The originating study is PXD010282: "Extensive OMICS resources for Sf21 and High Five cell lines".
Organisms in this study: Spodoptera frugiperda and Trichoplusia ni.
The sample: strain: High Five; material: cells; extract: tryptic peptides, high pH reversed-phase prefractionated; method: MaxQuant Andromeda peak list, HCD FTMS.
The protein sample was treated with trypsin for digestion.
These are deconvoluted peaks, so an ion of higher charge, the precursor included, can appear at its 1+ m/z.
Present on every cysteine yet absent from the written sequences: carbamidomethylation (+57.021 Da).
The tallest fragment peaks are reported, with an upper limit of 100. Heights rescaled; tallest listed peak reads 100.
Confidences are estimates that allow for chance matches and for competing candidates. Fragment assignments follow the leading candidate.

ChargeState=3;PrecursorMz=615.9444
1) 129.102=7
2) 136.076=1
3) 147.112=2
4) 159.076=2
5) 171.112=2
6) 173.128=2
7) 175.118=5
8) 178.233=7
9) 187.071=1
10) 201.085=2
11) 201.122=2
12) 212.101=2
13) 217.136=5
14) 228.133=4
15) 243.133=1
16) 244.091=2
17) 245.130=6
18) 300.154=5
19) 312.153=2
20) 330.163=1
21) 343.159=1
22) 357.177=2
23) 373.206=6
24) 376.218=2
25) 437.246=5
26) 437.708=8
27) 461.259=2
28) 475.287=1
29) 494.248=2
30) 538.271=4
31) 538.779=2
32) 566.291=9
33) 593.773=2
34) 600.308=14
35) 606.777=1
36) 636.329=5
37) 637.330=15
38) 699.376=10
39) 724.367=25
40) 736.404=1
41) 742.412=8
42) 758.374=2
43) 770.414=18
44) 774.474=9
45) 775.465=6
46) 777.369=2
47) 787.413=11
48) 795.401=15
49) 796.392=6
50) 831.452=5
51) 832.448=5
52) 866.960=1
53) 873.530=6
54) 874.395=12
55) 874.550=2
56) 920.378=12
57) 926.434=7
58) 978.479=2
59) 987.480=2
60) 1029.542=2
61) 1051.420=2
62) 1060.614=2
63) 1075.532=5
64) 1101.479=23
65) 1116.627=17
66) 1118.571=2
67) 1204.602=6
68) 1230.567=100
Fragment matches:
175.118 y1 +R
437.246 y3 +YV
566.291 y4 +E
637.330 y5 +A
724.367 y6 +S
795.401 y7 +A
926.434 y8 +M
920.378 b8
1051.420 b9 +M
136.076 imm(Y)
First choice: MKAEMEEAMASAEYVR [90%]
Mods: none | Molecular formula: C76H124N20O27S3 | Theoretical neutral mass: 1844.8107 Da | Share of listed intensity explained: 20% | Bond coverage: 7 of 15 | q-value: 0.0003 | Protein: Vacuolar protein sorting-associated protein 18 homolog (LOC113494747, A0A7E5VL19) | Protein positions: 826-841 | Organism: Trichoplusia ni | Neutral mass: 1844.811 Da | Residues whose order the peaks leave open: M1-A8, Y14-V15